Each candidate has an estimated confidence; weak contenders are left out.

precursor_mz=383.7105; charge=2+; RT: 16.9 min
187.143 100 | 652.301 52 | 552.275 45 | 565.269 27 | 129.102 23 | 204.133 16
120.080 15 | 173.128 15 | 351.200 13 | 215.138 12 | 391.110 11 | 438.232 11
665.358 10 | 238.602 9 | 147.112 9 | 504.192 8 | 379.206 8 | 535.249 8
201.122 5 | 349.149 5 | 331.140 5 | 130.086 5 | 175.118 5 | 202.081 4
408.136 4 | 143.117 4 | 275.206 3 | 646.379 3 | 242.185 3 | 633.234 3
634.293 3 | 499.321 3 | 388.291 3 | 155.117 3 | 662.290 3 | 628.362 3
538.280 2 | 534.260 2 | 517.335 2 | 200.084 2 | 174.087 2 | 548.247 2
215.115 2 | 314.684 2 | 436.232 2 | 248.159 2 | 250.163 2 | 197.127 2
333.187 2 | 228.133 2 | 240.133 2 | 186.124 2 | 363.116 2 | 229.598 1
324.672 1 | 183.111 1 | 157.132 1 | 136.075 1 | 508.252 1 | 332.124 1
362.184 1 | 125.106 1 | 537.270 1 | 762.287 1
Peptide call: TLNSFGK
Confidence: 90%
PTMs: none
Calculated monoisotopic mass: 765.4021 Da
Precursor error: +5.7 ppm
Intensity explained: 58%
Cleavages seen: 6 of 6
Protein: CCDC93 N-terminal domain-containing protein (C31E10.5, Q93309)
Position in protein: 365-371
Precursor neutral mass: 765.406 Da
Fragment matches:
imm F 120.08
y1-H2O+ 129.10
y1-NH3+ 130.09
y1+ 147.11
internal NS-CO 174.09
y2-H2O+ 186.12
a2+ 187.14
b2-H2O+ 197.13
internal NS 202.08
y2+ 204.13
b2+ 215.14
internal LN 228.13
y6-NH3++ 324.67
internal NSF-H2O 331.14
y6++ 333.19
internal NSF 349.15
y3+ 351.20
y4+ 438.23
y5-H2O+ 534.26
y5-NH3+ 535.25
y5+ 552.28
y6+ 665.36

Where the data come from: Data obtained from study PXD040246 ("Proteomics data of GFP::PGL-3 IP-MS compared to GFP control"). Organism of origin: Caenorhabditis elegans. Conditions of this sample: material: embryos; treatment: heat stress (26 °C); extract: GFP-Trap immunoprecipitation. The proteins had been digested by trypsin. Precursors were fragmented using HCD; instrument: Orbitrap Exploris 480.